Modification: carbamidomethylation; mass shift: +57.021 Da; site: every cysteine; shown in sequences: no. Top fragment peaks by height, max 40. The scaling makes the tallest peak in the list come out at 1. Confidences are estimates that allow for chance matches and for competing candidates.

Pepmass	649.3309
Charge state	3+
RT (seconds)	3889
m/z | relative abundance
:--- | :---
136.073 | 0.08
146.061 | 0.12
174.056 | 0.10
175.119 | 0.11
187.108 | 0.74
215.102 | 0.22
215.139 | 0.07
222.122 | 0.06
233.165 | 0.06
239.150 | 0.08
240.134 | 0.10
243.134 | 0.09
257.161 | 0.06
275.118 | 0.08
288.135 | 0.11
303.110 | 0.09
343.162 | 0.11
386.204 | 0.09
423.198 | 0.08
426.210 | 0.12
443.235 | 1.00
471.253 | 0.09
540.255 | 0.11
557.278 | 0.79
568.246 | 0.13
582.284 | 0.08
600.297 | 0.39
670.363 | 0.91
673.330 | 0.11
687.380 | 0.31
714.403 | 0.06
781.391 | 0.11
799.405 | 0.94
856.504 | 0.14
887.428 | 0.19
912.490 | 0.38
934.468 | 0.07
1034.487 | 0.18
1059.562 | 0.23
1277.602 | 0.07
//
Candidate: DVQKEPW[+3.9949]FLEINPNGR
Probability correct: 90%
Next best: none
Monoisotopic mass: 1944.9694 Da
Error: +0.8 ppm
Share of listed intensity explained: 81%
Cleavages seen: 11 of 15
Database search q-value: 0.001
Species: Sordaria macrospora
Order not shown by the fragments: D1-V2, P6-W7, P13-G15
What each peak is: {"y1": 175.119, "a2": 187.108, "b2": 215.102, "internal LE-28": 215.139, "y4^2": 222.122, "internal LE": 243.134, "internal QK": 257.161, "internal PW[+3.9949]": 288.135, "b3": 343.162, "internal QKE": 386.204, "y4-17": 426.210, "y4": 443.235, "b4": 471.253, "y5-17": 540.255, "y5": 557.278, "b5-18": 582.284, "b5": 600.297, "y6": 670.363, "y7-18": 781.391, "y7": 799.405, "b7": 887.428, "y8": 912.490, "b8": 1034.487, "y9": 1059.562}

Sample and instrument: The sample was prepared from Sordaria macrospora. The protease used was trypsin.